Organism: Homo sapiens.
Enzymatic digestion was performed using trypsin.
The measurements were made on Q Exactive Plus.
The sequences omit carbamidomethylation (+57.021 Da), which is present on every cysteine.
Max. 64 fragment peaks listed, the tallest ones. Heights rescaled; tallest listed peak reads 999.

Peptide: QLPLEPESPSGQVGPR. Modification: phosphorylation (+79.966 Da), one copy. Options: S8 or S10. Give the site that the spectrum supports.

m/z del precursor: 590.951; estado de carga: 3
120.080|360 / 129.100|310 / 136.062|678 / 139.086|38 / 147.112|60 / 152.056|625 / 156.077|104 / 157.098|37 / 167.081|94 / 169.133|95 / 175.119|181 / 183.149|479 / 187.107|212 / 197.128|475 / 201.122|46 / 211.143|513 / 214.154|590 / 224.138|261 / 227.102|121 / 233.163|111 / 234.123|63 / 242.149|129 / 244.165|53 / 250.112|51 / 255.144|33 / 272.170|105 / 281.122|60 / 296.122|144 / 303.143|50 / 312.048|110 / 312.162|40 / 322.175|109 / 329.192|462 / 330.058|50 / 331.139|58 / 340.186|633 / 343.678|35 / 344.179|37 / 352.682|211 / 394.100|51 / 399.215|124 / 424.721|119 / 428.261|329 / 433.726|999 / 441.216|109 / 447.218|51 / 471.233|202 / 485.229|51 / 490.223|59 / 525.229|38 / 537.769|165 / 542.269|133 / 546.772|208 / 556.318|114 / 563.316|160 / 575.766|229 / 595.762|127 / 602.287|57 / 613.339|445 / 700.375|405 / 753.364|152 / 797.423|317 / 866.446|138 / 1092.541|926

QLPLEPES[Phospho]PSGQVGPR, with S8 as the site. With the modification on S8 there is a fit to y8²⁺ at 399.215, y7 at 700.375 and y8 at 797.423; with it on S10 there is not.

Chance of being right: 0.99
Marked peaks:
175.12	y1
272.17	y2
329.19	y3
428.26	y4
556.32	y5
613.34	y6
700.38	y7
797.42	y8
399.22	y8²⁺
595.76	y11²⁺
242.15	b2
255.14	y2-NH3
312.16	y3-NH3
866.45	y9-H3PO4
433.73	y9-H3PO4²⁺
1092.54	y11-H3PO4
546.77	y11-H3PO4²⁺
224.14	b2-H2O
322.18	b3-NH3
563.32	b5-H2O
214.15	a2
129.10	internal VG-CO
157.10	internal VG
183.15	internal LP-CO
211.14	internal LP
227.10	internal EP
340.19	internal PLE
394.10	internal PES[Phospho]